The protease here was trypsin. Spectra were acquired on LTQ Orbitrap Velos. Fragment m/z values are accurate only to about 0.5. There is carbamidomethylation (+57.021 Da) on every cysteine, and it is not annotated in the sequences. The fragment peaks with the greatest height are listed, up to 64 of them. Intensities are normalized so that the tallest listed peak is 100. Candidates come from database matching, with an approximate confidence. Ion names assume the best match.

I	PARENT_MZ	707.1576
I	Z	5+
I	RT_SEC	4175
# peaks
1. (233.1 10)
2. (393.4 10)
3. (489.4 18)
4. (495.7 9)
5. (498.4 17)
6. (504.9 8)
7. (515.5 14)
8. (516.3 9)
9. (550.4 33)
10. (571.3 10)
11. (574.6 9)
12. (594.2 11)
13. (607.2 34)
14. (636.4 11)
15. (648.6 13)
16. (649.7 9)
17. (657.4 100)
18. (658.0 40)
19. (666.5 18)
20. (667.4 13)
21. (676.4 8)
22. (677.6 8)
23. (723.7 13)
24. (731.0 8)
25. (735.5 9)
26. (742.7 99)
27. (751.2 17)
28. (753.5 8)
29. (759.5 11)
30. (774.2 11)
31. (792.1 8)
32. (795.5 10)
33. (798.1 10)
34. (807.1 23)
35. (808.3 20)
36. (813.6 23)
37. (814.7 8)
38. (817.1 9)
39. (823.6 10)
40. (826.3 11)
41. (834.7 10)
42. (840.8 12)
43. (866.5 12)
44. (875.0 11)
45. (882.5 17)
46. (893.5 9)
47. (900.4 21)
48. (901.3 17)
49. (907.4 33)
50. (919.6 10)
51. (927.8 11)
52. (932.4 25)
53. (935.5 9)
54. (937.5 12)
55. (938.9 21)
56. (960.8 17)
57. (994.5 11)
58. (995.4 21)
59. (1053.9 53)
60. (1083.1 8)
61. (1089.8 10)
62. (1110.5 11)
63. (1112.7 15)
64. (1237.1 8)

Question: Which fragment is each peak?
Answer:
m/z 657.4: y11^2+
m/z 742.7: y13^2+
m/z 1053.9: b19^2+
m/z 607.2: y10^2+
m/z 907.4: y24^3+
m/z 550.4: y9^2+
m/z 932.4: b16^2+
m/z 807.1: y14^2+
m/z 813.6: b7
m/z 900.4: b8
m/z 882.5: b8-H2O
m/z 960.8: b17^2+
m/z 1112.7: b10
m/z 840.8: y22^3+
m/z 1110.5: b20^2+
m/z 759.5: b13^2+
m/z 1089.8: y19^2+
m/z 571.3: b5
m/z 795.5: b7-H2O
m/z 817.1: b14^2+
m/z 893.5: y16^2+
m/z 814.7: b7 isotope

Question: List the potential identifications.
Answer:
1) FAHTNIESLVNKYDDDGEGITLFRPSHLTNK [99%]

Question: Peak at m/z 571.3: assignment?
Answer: Peak at m/z 571.3, assigned b5: the first 5 residues (FAHTN), charge 1+.